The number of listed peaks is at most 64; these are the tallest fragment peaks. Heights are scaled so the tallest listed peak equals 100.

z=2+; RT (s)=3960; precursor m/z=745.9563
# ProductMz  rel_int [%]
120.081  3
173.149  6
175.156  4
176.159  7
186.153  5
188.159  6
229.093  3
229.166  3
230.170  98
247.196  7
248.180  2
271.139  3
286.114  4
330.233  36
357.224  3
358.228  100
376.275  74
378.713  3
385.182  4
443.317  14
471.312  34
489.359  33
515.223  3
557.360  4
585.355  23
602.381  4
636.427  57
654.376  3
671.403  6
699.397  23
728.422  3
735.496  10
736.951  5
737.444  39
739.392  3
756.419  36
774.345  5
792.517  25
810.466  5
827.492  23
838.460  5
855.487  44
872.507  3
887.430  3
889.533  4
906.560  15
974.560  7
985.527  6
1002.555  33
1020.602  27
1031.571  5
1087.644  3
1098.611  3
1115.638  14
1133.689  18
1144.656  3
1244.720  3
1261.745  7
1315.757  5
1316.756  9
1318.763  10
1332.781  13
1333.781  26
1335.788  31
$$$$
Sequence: (tmt)-QINNGVFIK(tmt) [0.99]
Modified residues: a TMT 6/10/11-plex tag on the N-terminus and a TMT 6/10/11-plex tag on K9
Theoretical neutral mass: 1489.9022 Da
Precursor mass error: -2.8 ppm
Matched intensity: 82%
Cleavages seen: 8 of 8
Observed mass: 1489.898 Da
Ion assignments:
- 358.228: b(1)
- 230.170: tag ion
- 376.275: y(1)
- 636.427: y(3)
- 855.487: b(6)
- 737.444: precursor-NH3 2+
- 330.233: a(1)
- 756.419: b(5)
- 471.312: b(2)
- 1002.555: b(7)
- 489.359: y(2)
- 1020.602: y(7)
- 792.517: y(5)
- 585.355: b(3)
- 699.397: b(4)
- 827.492: a(6)
- 1133.689: y(8)
- 906.560: y(6)
- 443.317: a(2)
- 1115.638: b(8)
- 735.496: y(4)
- 974.560: a(7)
- 671.403: a(4)
- 985.527: b(7)-NH3
- 838.460: b(6)-NH3
- 736.951: precursor-H2O 2+
- 385.182: NNGV internal
- 557.360: a(3)
- 286.114: NNG internal
- 889.533: y(6)-NH3
- 120.081: immonium F
- 728.422: a(5)
- 1087.644: a(8)
- 1098.611: b(8)-NH3
- 271.139: NGV internal
- 739.392: b(5)-NH3
- 229.093: NN internal

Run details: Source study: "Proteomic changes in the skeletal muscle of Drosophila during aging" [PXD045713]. This sample is of Drosophila melanogaster origin. The peptides result from digestion with trypsin. Acquisition: HCD on Orbitrap Fusion.